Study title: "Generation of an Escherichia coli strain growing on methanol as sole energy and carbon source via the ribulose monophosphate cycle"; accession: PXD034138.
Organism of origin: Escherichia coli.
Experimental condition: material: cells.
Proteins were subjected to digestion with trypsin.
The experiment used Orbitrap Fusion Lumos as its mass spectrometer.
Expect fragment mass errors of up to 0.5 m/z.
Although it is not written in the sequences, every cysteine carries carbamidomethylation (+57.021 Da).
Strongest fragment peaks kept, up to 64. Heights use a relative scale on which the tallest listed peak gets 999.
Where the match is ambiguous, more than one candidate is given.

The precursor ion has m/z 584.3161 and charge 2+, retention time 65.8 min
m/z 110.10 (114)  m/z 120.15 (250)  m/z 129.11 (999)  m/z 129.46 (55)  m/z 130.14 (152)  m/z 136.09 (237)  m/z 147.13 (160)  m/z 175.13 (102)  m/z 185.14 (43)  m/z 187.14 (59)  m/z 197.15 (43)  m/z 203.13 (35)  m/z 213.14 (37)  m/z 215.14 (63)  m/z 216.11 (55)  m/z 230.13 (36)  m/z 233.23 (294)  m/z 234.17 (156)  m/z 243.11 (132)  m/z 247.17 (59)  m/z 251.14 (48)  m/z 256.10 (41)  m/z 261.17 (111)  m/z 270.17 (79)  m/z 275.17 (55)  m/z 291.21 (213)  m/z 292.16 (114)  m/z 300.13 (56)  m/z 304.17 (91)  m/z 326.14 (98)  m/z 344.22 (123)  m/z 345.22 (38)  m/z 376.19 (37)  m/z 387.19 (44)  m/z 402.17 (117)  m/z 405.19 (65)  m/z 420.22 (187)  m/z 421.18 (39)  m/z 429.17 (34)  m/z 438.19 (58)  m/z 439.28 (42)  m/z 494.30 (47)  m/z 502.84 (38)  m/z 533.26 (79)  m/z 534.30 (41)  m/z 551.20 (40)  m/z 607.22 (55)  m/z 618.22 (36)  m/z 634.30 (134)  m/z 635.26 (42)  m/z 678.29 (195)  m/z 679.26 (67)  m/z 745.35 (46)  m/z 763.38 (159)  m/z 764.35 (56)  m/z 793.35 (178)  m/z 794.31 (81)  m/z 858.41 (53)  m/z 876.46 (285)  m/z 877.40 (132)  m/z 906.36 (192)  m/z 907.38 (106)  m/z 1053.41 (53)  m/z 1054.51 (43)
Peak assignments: 129.11 [y1-H2O] | 147.13 [y1] | 234.17 [y2] | 275.17 [b2-NH3] | 291.21 [y3] | 292.16 [b2] | 387.19 [b3-H2O] | 402.17 [y4-H2O] | 405.19 [b3] | 420.22 [y4] | 421.18 [y4 M+1] | 533.26 [y5] | 534.30 [b4] | 618.22 [b5-NH3] | 634.30 [y6] | 745.35 [y7-H2O] | 763.38 [y7] | 764.35 [y7 M+1] | 858.41 [y8-H2O] | 876.46 [y8]
Top candidate: YKLETIEGSK (0.99)
PTMs: none
Monoisotopic mass: 1166.6183 Da
Precursor mass error: -0.6 ppm
Matched intensity: 44%
Bond coverage: 8 of 9
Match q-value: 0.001
Protein match: Pyruvate dehydrogenase E1 component (aceE, P0AFG9)
Organism: Escherichia coli
Neutral mass: 1166.618 Da
Specificity: one end was not made by the enzyme
Residues the ladder does not order: Y1-K2